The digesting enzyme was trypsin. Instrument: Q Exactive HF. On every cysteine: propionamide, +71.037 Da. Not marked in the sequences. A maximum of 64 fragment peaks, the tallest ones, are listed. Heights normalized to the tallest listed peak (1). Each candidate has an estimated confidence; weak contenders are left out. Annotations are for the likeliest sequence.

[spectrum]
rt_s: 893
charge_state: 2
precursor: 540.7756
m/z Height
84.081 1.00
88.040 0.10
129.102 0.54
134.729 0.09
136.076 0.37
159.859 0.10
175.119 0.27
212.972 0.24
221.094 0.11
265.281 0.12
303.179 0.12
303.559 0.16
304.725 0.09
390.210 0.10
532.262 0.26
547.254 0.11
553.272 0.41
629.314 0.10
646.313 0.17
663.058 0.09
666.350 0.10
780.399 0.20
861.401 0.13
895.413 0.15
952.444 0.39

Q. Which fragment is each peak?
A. 175.12: y1 +R, 390.21: y3 +NT, 553.27: y4 +Y, 666.35: y5 +I, 780.40: y6 +N, 895.41: y7 +D, 952.44: y8 +G, 532.26: prec-NH3++, 84.08: immonium K-NH3, 88.04: immonium D, 136.08: immonium Y

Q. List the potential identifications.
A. KGDNIYNTR
Confidence: very high

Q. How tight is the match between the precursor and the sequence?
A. +0.6 ppm, based on a calculated m/z of 540.7753.

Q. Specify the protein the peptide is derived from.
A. Elongation factor G, mitochondrial (GFM1, A0AAA9TGR1), residues 388 to 396.

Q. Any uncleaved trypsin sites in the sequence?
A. Cleavage did not occur after K1; the total is 1.